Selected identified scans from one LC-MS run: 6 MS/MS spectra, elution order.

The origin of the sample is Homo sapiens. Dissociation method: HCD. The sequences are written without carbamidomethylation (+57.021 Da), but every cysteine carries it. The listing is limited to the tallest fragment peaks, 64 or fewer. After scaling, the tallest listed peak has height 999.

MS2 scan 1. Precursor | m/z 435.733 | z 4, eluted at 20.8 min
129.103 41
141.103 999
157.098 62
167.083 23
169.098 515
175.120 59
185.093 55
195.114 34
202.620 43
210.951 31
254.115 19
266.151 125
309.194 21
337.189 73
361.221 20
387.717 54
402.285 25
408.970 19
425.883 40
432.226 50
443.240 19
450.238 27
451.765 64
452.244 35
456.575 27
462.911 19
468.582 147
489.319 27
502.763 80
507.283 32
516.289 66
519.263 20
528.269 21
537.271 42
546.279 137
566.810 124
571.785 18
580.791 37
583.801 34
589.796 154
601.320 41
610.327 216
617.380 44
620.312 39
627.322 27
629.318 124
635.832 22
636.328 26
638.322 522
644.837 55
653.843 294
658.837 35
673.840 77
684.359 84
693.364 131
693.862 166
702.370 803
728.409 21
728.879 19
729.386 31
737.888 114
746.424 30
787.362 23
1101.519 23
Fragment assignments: 402.285 = y3; 489.319 = y4; 617.380 = y5; 309.194 = y5(2+); 746.424 = y6; 451.765 = y7(2+); 516.289 = y8(2+); 566.810 = y9(2+); 610.327 = y10(2+); 653.843 = y11(2+); 702.370 = y12(2+); 468.582 = y12(3+); 737.888 = y13(2+); 169.098 = b2; 266.151 = b3; 337.189 = b4; 129.103 = y1-H2O; 728.409 = y6-H2O; 729.386 = y6-NH3; 507.283 = y8-H2O(2+); 601.320 = y10-H2O(2+); 644.837 = y11-H2O(2+); 693.364 = y12-H2O(2+); 693.862 = y12-NH3(2+); 728.879 = y13-H2O(2+); 141.103 = a2; 157.098 = int. PS-CO; 167.083 = int. PS-H2O; 185.093 = int. PS; 195.114 = int. PP; 450.238 = int. PPAPS; 537.271 = int. PPAPSS
Peptide: APPAPSSTEREQSVRK
Assignment confidence: firm, 99%
Bond coverage: 12 of 15

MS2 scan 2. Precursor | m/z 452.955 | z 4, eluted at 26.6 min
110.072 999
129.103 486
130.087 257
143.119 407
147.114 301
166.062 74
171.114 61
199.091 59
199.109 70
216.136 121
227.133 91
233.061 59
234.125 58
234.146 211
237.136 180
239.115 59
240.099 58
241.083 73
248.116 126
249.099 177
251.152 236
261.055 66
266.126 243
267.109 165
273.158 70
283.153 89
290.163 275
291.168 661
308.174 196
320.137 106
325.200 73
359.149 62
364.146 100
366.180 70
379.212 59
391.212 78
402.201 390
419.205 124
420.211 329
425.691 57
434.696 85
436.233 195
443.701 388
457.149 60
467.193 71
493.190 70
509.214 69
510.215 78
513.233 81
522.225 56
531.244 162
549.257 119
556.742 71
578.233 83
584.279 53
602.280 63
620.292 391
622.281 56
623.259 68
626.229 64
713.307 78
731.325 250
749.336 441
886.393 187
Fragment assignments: 147.114 = y1; 234.146 = y2; 291.168 = y3; 420.211 = y4; 549.257 = y5; 620.292 = y6; 749.336 = y7; 886.393 = y8; 443.701 = y8(2+); 129.103 = y1-H2O; 130.087 = y1-NH3; 216.136 = y2-H2O; 273.158 = y3-H2O; 402.201 = y4-H2O; 531.244 = y5-H2O; 266.126 = y5-H2O(2+); 602.280 = y6-H2O; 731.325 = y7-H2O; 434.696 = y8-H2O(2+); 522.225 = b8-NH3(2+); 237.136 = int. VH; 239.115 = int. HE-CO; 249.099 = int. HE-H2O; 267.109 = int. HE; 366.180 = int. VHE; 467.193 = int. HEAE; 509.214 = int. HQQD; 110.072 = imm H
Peptide: [Acetyl]-LHQQDCVHEAEEGSK
Assignment confidence: firm, 99%
Bond coverage: 8 of 14

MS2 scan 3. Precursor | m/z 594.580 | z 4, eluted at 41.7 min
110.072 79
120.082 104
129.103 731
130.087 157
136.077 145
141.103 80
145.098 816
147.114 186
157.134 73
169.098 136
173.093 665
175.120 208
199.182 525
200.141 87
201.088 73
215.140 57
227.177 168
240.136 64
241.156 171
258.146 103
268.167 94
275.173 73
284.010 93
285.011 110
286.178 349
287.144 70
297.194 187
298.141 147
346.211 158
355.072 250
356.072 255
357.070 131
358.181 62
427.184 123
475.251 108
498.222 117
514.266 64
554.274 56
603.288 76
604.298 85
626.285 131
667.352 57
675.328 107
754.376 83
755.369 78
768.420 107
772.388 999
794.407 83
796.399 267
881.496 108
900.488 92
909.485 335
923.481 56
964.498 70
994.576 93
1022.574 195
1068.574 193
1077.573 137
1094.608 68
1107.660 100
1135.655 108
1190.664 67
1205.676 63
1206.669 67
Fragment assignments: 147.114 = y1; 275.173 = y2; 346.211 = y3; 475.251 = y4; 604.298 = y5; 772.388 = y7; 900.488 = y8; 1068.574 = y10; 173.093 = b2; 286.178 = b3; 129.103 = y1-H2O; 130.087 = y1-NH3; 258.146 = y2-NH3; 754.376 = y7-H2O; 755.369 = y7-NH3; 923.481 = y17-H2O(2+); 268.167 = b3-H2O; 145.098 = a2; 141.103 = int. PA-CO; 169.098 = int. PA; 199.182 = int. LI-CO; 200.141 = int. AK; 201.088 = int. AE; 227.177 = int. LI; 297.194 = int. PAK; 298.141 = int. PAE; 427.184 = int. PAEE; 498.222 = int. PAEEA; 514.266 = int. LEDR; 626.285 = int. PAEEAQ
Peptide: TALILEDRPANLPAKPAEEAQK
Assignment confidence: firm, 99%
Bond coverage: 10 of 21

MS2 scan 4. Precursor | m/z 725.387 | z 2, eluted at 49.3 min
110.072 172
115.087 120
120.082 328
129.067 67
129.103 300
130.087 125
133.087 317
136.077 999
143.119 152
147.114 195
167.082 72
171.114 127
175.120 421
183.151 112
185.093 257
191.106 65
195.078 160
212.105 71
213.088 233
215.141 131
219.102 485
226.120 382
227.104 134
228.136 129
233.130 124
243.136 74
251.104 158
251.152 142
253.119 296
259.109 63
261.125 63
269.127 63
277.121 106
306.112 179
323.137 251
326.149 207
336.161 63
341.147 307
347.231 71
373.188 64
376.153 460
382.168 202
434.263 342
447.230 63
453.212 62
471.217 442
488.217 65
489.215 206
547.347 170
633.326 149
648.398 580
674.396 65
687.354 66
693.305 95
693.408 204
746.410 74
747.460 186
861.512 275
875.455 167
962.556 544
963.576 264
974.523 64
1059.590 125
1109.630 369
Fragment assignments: 147.114 = y1; 347.231 = y3; 434.263 = y4; 547.347 = y5; 648.398 = y6; 747.460 = y7; 861.512 = y8; 962.556 = y9; 1109.630 = y10; 213.088 = b2; 341.147 = b3; 488.217 = b4; 129.103 = y1-H2O; 130.087 = y1-NH3; 195.078 = b2-H2O; 323.137 = b3-H2O; 185.093 = a2; 373.188 = int. PQF; 687.354 = int. PQFTNV; 120.082 = imm F
Peptide: DPQFTNVTLSSIK
Assignment confidence: firm, 99%
Bond coverage: 10 of 12

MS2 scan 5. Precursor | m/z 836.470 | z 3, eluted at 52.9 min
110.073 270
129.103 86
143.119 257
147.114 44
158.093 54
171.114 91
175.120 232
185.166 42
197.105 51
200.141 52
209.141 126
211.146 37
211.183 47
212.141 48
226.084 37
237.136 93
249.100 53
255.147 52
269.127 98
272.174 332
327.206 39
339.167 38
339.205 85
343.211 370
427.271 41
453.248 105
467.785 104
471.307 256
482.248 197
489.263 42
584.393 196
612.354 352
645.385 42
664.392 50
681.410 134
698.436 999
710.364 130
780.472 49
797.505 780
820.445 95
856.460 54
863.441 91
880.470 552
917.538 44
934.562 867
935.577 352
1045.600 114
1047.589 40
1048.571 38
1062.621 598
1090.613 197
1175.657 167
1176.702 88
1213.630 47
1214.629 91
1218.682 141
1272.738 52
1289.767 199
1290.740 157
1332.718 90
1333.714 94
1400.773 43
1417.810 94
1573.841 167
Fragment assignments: 175.120 = y1; 272.174 = y2; 343.211 = y3; 471.307 = y4; 584.393 = y5; 698.436 = y6; 797.505 = y7; 934.562 = y8; 467.785 = y8(2+); 1062.621 = y9; 1289.767 = y11; 645.385 = y11(2+); 1417.810 = y12; 171.114 = b2; 612.354 = b6; 880.470 = b9; 489.263 = b10(2+); 1090.613 = b11; 1218.682 = b12; 1332.718 = b13; 1573.841 = b15; 158.093 = y1-NH3; 255.147 = y2-NH3; 681.410 = y6-NH3; 780.472 = y7-NH3; 917.538 = y8-NH3; 1045.600 = y9-NH3; 1272.738 = y11-NH3; 1400.773 = y12-NH3; 863.441 = b9-NH3; 143.119 = a2; 200.141 = int. KA; 209.141 = int. HV-CO; 211.146 = int. PL; 237.136 = int. HV; 269.127 = int. PGN; 327.206 = int. VNL; 339.205 = int. PLQ; 427.271 = int. NLKA; 453.248 = int. NPLQ; 110.073 = imm H; 1333.714 = b13 isotope
Peptide: GILDGRPGNPLQNLQHVNLKAPR
Assignment confidence: good, 90%
Bond coverage: 16 of 22

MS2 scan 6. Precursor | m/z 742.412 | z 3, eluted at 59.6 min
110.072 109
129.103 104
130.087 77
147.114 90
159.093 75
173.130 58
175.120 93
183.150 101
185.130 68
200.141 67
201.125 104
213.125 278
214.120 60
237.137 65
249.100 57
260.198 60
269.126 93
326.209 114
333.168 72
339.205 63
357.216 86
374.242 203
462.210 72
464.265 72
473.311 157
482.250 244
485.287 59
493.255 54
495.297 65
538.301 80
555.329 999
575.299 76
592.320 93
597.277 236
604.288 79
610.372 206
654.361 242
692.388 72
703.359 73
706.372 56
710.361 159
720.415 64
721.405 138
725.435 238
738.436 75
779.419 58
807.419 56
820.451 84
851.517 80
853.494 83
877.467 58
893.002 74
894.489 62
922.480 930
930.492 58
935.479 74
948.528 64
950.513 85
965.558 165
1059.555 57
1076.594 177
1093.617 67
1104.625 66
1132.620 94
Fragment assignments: 147.114 = y1; 260.198 = y2; 374.242 = y3; 473.311 = y4; 610.372 = y5; 738.436 = y6; 851.517 = y7; 965.558 = y8; 1093.617 = y9; 893.002 = y16(2+); 950.513 = y17(2+); 213.125 = b2; 326.209 = b3; 654.361 = b6; 922.480 = b9; 1132.620 = b11; 129.103 = y1-H2O; 130.087 = y1-NH3; 357.216 = y3-NH3; 721.405 = y6-NH3; 948.528 = y8-NH3; 1076.594 = y9-NH3; 185.130 = a2; 894.489 = a9; 1104.625 = a11; 214.120 = int. VN; 237.137 = int. HV; 269.126 = int. PGN; 339.205 = int. PLQ; 464.265 = int. HVNL; 493.255 = int. NLQH; 110.072 = imm H
Peptide: [Acetyl]-GILDGRPGNPLQNLQHVNLK
Assignment confidence: firm, 99%
Bond coverage: 14 of 19